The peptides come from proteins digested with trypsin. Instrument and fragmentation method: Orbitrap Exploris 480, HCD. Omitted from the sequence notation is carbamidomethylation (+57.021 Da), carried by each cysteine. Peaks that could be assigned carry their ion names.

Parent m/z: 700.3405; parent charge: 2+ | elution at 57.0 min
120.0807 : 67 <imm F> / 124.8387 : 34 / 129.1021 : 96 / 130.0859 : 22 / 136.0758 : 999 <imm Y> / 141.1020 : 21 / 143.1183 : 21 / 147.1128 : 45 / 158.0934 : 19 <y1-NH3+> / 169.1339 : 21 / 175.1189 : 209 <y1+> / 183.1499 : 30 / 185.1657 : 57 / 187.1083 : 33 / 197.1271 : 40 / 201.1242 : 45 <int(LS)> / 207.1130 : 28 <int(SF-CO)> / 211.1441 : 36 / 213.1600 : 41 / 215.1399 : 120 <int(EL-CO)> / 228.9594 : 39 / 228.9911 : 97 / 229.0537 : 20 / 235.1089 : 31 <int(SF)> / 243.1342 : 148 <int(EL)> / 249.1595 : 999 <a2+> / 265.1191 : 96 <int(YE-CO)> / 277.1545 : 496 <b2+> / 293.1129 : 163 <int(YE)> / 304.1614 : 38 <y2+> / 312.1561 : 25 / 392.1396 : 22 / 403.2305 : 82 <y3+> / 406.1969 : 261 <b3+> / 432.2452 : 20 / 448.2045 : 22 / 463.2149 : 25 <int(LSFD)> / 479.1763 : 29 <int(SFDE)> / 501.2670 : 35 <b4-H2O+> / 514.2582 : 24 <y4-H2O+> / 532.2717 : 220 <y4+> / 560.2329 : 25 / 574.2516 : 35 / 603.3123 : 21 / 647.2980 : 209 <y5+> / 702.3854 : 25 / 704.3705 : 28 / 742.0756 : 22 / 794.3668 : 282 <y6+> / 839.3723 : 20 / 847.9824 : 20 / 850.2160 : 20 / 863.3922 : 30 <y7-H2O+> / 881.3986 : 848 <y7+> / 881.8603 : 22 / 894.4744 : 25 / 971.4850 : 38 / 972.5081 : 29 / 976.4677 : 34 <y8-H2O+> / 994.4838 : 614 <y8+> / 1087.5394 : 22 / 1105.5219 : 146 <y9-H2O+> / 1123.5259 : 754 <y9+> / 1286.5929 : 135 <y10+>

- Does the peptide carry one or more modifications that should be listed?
  No, none to report.

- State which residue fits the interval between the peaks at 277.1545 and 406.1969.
  The two peaks differ by 129.0424; this matches glutamate (E), residue mass 129.0426.

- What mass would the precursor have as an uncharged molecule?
  1398.666 Da, which is the difference m/z − 1.00728 multiplied by 2.

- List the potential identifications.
  LYELSFDEVER
ID confidence: 99%

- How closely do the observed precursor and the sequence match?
  Referenced to the computed m/z of 700.3406, the error is -0.2 ppm.